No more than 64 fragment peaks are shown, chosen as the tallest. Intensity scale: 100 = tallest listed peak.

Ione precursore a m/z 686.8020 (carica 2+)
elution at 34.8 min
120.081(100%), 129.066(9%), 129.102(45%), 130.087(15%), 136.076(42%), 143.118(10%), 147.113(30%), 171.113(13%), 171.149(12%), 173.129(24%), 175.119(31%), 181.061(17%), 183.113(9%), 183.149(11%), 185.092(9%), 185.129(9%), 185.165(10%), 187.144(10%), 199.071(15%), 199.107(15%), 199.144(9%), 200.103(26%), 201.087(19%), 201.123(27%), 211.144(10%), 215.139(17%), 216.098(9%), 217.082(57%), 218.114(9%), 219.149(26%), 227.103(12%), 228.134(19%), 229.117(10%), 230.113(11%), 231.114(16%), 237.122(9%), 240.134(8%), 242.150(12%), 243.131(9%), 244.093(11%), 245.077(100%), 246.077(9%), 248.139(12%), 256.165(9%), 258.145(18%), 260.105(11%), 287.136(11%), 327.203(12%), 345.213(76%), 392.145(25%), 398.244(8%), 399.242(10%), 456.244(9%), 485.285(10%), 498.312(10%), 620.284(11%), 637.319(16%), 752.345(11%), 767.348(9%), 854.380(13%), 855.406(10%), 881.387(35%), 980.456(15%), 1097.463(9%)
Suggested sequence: QFNESFAEMNR
ID confidence: medium, 80%
Other candidates: -
Neutral mass: 1371.589 Da
Ions assigned:
120.081(100%) immonium F, 129.066(9%) none, 129.102(45%) none, 130.087(15%) none, 136.076(42%) none, 143.118(10%) none, 147.113(30%) none, 171.113(13%) none, 171.149(12%) none, 173.129(24%) none, 175.119(31%) y1, 181.061(17%) none, 183.113(9%) none, 183.149(11%) none, 185.092(9%) none, 185.129(9%) none, 185.165(10%) none, 187.144(10%) none, 199.071(15%) none, 199.107(15%) none, 199.144(9%) none, 200.103(26%) none, 201.087(19%) none, 201.123(27%) none, 211.144(10%) none, 215.139(17%) none, 216.098(9%) none, 217.082(57%) none, 218.114(9%) none, 219.149(26%) none, 227.103(12%) none, 228.134(19%) none, 229.117(10%) none, 230.113(11%) none, 231.114(16%) none, 237.122(9%) none, 240.134(8%) none, 242.150(12%) none, 243.131(9%) none, 244.093(11%) none, 245.077(100%) none, 246.077(9%) none, 248.139(12%) a2, 256.165(9%) none, 258.145(18%) none, 260.105(11%) none, 287.136(11%) none, 327.203(12%) none, 345.213(76%) none, 392.145(25%) none, 398.244(8%) none, 399.242(10%) none, 456.244(9%) none, 485.285(10%) none, 498.312(10%) none, 620.284(11%) y5, 637.319(16%) none, 752.345(11%) none, 767.348(9%) y6, 854.380(13%) y7, 855.406(10%) none, 881.387(35%) none, 980.456(15%) none, 1097.463(9%) y9

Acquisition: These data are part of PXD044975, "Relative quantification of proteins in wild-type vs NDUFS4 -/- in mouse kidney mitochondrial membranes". Material from Mus musculus was analysed. Experimental condition: material: kidney mitochondrial membranes; genotype: wild type; health: healthy; time: age 4-5 weeks. The digesting enzyme was trypsin. The fragmentation method was HCD, and the measurements were made on Q Exactive HF.